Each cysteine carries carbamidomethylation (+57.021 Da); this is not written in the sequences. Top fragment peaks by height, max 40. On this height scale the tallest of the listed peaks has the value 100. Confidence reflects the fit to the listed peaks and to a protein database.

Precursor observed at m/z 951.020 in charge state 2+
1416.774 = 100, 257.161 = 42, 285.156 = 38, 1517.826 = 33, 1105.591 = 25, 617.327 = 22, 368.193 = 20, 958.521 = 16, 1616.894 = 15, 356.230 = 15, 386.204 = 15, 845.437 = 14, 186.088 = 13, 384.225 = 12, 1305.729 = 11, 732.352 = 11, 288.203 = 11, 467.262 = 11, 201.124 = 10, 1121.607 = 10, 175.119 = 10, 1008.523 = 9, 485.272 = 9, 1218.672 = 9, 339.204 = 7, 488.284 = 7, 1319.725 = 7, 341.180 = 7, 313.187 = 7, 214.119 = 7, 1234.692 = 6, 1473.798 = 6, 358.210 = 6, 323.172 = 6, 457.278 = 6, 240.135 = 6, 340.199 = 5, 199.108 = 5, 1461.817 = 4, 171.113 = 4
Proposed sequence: AGGVVTPTLFLLDEAELR
Estimated confidence: very high, 99%
Mods: none
Cleavages seen: 14 of 17
Protein: Acyl-CoA synthetase (Long-chain-fatty-acid--CoA ligase) (FRAAL0735, Q0RSQ2)
Protein positions: 87-104
Precursor neutral mass: 1900.025 Da
Marked peaks:
- 175.119: y1
- 288.203: y2
- 488.284: y4
- 617.327: y5
- 732.352: y6
- 845.437: y7
- 958.521: y8
- 1105.591: y9
- 1218.672: y10
- 1319.725: y11
- 1416.774: y12
- 1517.826: y13
- 1616.894: y14
- 186.088: b3
- 285.156: b4
- 384.225: b5
- 485.272: b6
- 467.262: b6-H2O
- 257.161: a4
- 356.230: a5
- 457.278: a6
- 171.113: int. TP-CO
- 199.108: int. TP
- 201.124: int. VT
- 214.119: int. GGV
- 313.187: int. GGVV
Further peaks fit a co-eluting peptide: VLGGLGVAIISTSSGLLTDK (2+), giving y10 1008.523, y11 1121.607, y12 1234.692, y13 1305.729, y15 1461.817

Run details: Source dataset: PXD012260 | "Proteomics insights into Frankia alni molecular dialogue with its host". Biological source: Frankia alni ACN14a. Sample details: strain: ACN14a. Cleaved with trypsin. Source instrument: Q Exactive.